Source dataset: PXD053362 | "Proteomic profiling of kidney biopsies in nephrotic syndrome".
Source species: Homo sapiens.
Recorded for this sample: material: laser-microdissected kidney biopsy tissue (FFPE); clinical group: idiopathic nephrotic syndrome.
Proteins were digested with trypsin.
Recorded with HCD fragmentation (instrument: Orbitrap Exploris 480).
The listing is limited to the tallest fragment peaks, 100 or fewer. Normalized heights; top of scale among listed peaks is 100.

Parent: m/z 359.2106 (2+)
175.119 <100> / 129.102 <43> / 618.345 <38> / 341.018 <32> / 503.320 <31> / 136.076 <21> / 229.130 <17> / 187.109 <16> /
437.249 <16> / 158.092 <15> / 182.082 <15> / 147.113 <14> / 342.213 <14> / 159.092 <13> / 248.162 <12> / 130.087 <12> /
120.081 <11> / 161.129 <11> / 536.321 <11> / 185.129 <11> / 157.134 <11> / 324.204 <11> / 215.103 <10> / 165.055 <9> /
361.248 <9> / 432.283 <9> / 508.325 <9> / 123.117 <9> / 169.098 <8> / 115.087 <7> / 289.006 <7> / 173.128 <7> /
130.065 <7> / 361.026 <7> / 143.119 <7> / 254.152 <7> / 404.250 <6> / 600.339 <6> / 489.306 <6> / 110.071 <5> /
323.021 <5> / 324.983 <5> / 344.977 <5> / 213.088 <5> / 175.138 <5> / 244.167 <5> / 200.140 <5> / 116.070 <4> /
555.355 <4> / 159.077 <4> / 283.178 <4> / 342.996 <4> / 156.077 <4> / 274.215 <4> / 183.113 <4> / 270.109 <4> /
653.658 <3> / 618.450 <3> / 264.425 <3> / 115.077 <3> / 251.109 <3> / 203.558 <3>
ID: VDGVVTK
Assignment confidence: about even, 50%
Not ruled out: VDALATK, less likely, 10%
Different peptides fit this precursor.
Identified fragments, taking the likeliest candidate:
147.113	y(1)
248.162	y(2)
503.320	y(5)
618.345	y(6)
215.103	b(2)
129.102	y(1)-H2O
130.087	y(1)-NH3
600.339	y(6)-H2O
187.109	a(2)